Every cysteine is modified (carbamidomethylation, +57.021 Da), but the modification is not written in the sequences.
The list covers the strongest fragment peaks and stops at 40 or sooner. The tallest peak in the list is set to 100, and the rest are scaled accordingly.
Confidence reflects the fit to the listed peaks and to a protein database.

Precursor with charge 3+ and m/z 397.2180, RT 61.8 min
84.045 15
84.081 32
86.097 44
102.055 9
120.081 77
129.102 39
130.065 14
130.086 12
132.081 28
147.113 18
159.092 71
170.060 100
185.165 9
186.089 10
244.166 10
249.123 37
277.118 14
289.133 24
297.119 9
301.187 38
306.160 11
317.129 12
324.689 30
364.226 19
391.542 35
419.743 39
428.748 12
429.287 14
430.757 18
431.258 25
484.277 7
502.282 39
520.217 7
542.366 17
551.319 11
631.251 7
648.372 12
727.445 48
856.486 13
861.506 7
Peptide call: WFEGQLKGPK
Probability: 0.99
Also possible: none close
PTMs: none
Formula: C57H84N14O14
Monoisotopic mass: 1188.6291 Da
Matched intensity: 68%
Backbone bonds with an ion: 8 of 9
Measured neutral mass: 1188.632 Da
Annotation: 84.045 E-H2O immonium | 84.081 K-NH3 immonium | 86.097 L/I immonium | 102.055 E immonium | 120.081 F immonium | 129.102 y1-H2O | 130.086 y1-NH3 | 147.113 y1 | 159.092 W immonium | 186.089 int(GQ) | 244.166 y2 | 249.123 int(FE-CO) | 277.118 int(FE) | 301.187 y3 | 306.160 a2 | 364.226 y7 2+ | 391.542 parent-NH3 3+ | 419.743 y8-H2O 2+ | 428.748 y8 2+ | 502.282 y9 2+ | 520.217 b4 | 542.366 y5 | 631.251 b5-NH3 | 727.445 y7 | 856.486 y8

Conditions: The biological source of the sample is Homo sapiens. enzyme=trypsin. Peptides were fragmented with HCD.